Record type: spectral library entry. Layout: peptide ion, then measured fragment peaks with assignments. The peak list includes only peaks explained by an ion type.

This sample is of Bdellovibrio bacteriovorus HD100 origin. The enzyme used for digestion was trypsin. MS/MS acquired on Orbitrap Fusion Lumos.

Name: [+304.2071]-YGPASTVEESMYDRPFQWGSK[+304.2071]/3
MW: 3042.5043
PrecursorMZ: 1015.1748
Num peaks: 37
305.214 311 cleaved tag
440.283 327 a1
451.320 189 y1
468.277 999 b1
525.299 457 b2
538.351 150 y2
595.372 317 y3
646.856 74 y8-NH3++
655.370 623 y8++
665.396 101 a4
693.387 230 b4
780.420 170 b5
781.453 255 y4
881.469 178 b6
903.451 165 y12++
909.511 87 y5
945.944 127 b14++
967.970 98 y13++
980.542 158 b7
1009.507 276 parent-NH3+++
1032.497 59 y14++
1082.027 68 y15++
1109.580 119 b8
1132.545 162 y16++
1153.629 274 y7
1176.065 85 y17++
1176.567 144 y17++ iso1
1238.621 131 b9
1260.109 190 y19++
1279.617 69 y20-H2O++
1288.622 407 y20++
1289.122 755 y20++ iso1
1309.731 204 y8
1325.660 62 b10
1734.774 173 b13
1805.895 85 y12
2063.968 113 y14
ID confidence: confident, 99%

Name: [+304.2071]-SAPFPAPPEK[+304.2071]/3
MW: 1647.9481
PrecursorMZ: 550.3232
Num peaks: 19
305.214 113 cleaved tag
339.211 617 y3++
387.737 999 y4++
392.245 135 b1
435.288 64 a2
445.272 44 b2-H2O
451.319 485 y1
463.283 583 b2
532.340 36 a3
560.336 65 b3
580.361 316 y2
677.414 601 y3
679.408 214 a4
707.403 865 b4
774.466 347 y4
804.460 48 b5
845.502 23 y5
847.498 136 a6
875.492 181 b6
ID confidence: confident, 99%

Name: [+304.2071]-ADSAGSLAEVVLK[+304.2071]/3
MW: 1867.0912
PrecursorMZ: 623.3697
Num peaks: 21
201.087 146 internal AE
201.123 42 internal SL
305.214 141 cleaved tag
451.319 999 y1
491.277 88 b2
564.402 829 y2
578.309 64 b3
649.345 109 b4
663.470 416 y3
706.366 213 b5
762.538 96 y4
775.388 603 b6-H2O
793.398 635 b6
878.487 20 a7
888.468 92 b7-H2O
891.580 72 y5
906.483 188 b7
962.620 26 y6
977.526 111 b8
1106.560 260 b9
1205.635 28 b10
ID confidence: confident, 99%

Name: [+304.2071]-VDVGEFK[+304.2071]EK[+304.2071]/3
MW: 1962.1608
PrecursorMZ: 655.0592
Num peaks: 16
305.214 907 cleaved tag
376.289 321 a1
404.283 349 b1
451.319 999 y1
519.308 570 b2
562.350 221 y2-H2O
580.366 488 y2
618.377 255 b3
692.407 407 b7++
722.937 382 y7++
756.930 263 b8++
780.449 278 y8++
804.439 432 b5
951.511 199 b6
1012.666 182 y3
1345.805 207 y6
ID confidence: confident, 99%